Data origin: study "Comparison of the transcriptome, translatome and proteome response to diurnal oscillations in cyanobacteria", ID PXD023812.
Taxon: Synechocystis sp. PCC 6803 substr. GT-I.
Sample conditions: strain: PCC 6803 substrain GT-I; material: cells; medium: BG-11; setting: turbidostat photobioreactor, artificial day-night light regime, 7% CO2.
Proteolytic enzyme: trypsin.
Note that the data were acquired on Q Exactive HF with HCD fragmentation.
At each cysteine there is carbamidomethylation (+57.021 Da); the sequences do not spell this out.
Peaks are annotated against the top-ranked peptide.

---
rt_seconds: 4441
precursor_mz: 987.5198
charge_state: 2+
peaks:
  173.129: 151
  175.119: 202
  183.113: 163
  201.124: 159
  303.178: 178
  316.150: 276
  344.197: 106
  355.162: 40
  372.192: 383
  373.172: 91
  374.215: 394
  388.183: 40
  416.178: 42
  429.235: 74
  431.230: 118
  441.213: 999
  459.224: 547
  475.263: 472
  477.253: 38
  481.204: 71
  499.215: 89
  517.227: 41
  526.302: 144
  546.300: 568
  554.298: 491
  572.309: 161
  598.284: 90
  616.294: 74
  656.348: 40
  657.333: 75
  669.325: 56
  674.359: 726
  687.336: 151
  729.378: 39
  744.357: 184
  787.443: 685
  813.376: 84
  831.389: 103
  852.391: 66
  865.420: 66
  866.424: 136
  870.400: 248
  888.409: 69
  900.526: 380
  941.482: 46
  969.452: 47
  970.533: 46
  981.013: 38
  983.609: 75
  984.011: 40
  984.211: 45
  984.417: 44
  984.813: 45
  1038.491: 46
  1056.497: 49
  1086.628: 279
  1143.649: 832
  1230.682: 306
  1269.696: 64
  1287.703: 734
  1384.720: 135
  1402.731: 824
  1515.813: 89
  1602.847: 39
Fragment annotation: [(173.13, "internal LS-CO"), (175.12, "y1"), (183.11, "internal LS-H2O"), (201.12, "internal LS"), (303.18, "y2"), (316.15, "internal SLD"), (344.20, "a3"), (355.16, "b3-NH3"), (372.19, "b3"), (373.17, "internal SLDG"), (374.22, "y3"), (429.24, "internal LSLD"), (431.23, "a4"), (441.21, "b4-H2O"), (459.22, "b4"), (475.26, "y4"), (546.30, "y5"), (554.30, "b5-H2O"), (572.31, "b5"), (656.35, "y6-H2O"), (657.33, "y6-NH3"), (669.33, "b6-H2O"), (674.36, "y6"), (687.34, "b6"), (744.36, "b7"), (787.44, "y7"), (813.38, "b8-H2O"), (831.39, "b8"), (870.40, "b9-H2O"), (888.41, "b9"), (900.53, "y8"), (970.53, "y9-NH3"), (1056.50, "b11-H2O"), (1086.63, "y10"), (1143.65, "y11"), (1230.68, "y12"), (1269.70, "y13-H2O"), (1287.70, "y13"), (1384.72, "y14-H2O"), (1402.73, "y14"), (1515.81, "y15"), (1602.85, "y16")]
Top candidate: (-17.03)-QFLSLDGSGVSLLQATAQR
How sure: firm, 99%
Next best: none in contention
Molecular formula: C86H140N24O29; Theoretical neutral mass: 1973.0218 Da; Precursor error: +1.6 ppm; Explained intensity: 90%; Bonds covered: 15 of 18; Organism: Synechocystis sp.; Measured neutral mass: 1973.025 Da; Order not shown by the fragments: Q1-L3, V10-S11